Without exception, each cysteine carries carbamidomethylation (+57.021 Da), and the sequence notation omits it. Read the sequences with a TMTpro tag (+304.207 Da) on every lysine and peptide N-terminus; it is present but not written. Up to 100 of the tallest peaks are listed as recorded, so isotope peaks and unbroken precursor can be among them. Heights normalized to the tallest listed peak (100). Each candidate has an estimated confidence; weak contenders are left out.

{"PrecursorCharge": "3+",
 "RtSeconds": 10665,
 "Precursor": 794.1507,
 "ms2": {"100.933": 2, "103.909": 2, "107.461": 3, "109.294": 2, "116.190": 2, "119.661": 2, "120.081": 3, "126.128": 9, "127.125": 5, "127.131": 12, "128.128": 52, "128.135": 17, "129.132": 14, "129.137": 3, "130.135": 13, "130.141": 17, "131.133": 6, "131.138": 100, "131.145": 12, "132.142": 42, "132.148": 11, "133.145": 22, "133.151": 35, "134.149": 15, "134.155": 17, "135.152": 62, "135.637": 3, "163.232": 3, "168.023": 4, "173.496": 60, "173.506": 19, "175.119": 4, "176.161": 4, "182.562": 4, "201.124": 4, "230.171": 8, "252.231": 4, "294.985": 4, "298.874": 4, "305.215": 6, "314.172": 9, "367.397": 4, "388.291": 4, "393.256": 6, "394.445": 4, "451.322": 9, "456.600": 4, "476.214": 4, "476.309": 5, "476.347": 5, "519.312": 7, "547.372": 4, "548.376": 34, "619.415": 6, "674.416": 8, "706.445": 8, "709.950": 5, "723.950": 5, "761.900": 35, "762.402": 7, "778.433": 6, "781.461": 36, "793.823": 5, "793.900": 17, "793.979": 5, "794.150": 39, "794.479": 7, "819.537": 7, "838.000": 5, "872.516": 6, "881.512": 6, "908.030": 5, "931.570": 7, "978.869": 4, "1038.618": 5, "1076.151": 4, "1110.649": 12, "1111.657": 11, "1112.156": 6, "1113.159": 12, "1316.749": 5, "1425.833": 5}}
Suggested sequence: VDLKGPEVDISAPK
Estimated confidence: 0.99
Competing matches: n/a
Chemical formula: C89[13C]21H185N19[15N]6O31; Monoisotopic mass: 2379.4195 Da; Error: +4.5 ppm; Protein match: AHNAK nucleoprotein (Ahnak, E9Q616); Organism: Mus musculus; Measured neutral mass: 2379.430 Da
Ions assigned: y1 (451.322), y2 (548.376), y3 (619.415), y4 (706.445), y5 (819.537), y10 (1316.749), y12^2 (931.570), b2 (519.312), b7^2 (674.416), b8^2 (723.950), b9^2 (781.461), b10^2 (838.000), b11^2 (881.512), b11-18^2 (872.516), b12-18^2 (908.030), prec^3 (794.150), cleaved tag (305.215), reporter (126.128), reporter (127.125), reporter (127.131), reporter (128.128), reporter (128.135), reporter (129.132), reporter (129.137), reporter (130.135), reporter (130.141), reporter (131.133), reporter (131.138), reporter (131.145), reporter (132.142), reporter (132.148), reporter (133.145), reporter (133.151), reporter (134.149), reporter (134.155), reporter (135.152), prec^3 isotope (794.479)

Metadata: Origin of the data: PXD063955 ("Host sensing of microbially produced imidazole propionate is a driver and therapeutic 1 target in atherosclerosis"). Source organism: Mus musculus. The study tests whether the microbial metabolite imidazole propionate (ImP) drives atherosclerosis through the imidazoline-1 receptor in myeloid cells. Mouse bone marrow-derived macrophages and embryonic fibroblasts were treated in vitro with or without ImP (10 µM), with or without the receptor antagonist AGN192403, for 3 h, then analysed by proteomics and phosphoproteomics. The proteins had been digested by trypsin. The mass spectrometer used was Orbitrap Fusion, with HCD as the fragmentation method.